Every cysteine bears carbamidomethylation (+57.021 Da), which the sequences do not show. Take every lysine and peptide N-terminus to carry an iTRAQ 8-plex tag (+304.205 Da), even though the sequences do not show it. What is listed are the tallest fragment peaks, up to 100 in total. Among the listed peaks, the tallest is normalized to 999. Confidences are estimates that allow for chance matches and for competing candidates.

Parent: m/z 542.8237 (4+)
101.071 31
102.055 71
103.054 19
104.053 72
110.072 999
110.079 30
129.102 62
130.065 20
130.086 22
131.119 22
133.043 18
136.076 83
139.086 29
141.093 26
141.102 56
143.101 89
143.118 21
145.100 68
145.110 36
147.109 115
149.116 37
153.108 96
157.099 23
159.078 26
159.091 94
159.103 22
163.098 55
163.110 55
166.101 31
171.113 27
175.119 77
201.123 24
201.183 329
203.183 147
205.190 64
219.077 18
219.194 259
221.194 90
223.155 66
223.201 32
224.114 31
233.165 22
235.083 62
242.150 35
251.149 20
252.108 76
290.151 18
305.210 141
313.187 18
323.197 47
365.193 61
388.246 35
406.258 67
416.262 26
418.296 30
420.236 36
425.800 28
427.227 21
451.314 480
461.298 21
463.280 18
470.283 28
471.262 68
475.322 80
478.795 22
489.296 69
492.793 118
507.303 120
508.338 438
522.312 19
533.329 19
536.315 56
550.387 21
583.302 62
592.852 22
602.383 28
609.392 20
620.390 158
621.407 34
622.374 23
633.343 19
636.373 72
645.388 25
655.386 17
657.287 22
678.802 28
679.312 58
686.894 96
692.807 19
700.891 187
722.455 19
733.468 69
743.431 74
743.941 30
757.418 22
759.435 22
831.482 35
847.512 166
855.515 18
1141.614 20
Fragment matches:
101.071 imm Q
110.072 imm H
223.155 int. HI-28
224.114 int. NH-28
242.150 int. LQ
251.149 int. HI
252.108 int. NH
305.210 tag ion
313.187 int. LQA
323.197 y3(2+)
365.193 int. LNH
406.258 b1
427.227 int. LQAN
451.314 y1
471.262 y6-17(2+)
489.296 b2-18
492.793 b6(2+)
507.303 b2
508.338 y2
536.315 y7(2+)
592.852 y8(2+)
602.383 b3-18
620.390 b3
645.388 y3
733.468 b4
759.435 y4
831.482 y12(2+)
847.512 b5
ID: TTLLNHILQANHGK
Match confidence: 99%
Calculated monoisotopic mass: 2167.2687 Da | Precursor mass error: -1.4 ppm | Explained intensity: 49% | Bond coverage: 11 of 13 | Neutral mass: 2167.266 Da | Stretches of unproven order: L8-A10

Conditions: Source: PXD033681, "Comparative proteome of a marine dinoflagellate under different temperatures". Sample origin: Prorocentrum donghaiense. Recorded for this sample: material: cells; medium: K medium in filtered seawater (30 psu); itraq mix: 19, 22, 25 and 28 °C, two biological replicates each. Protease: trypsin. Instrument = Q Exactive; fragmentation = HCD.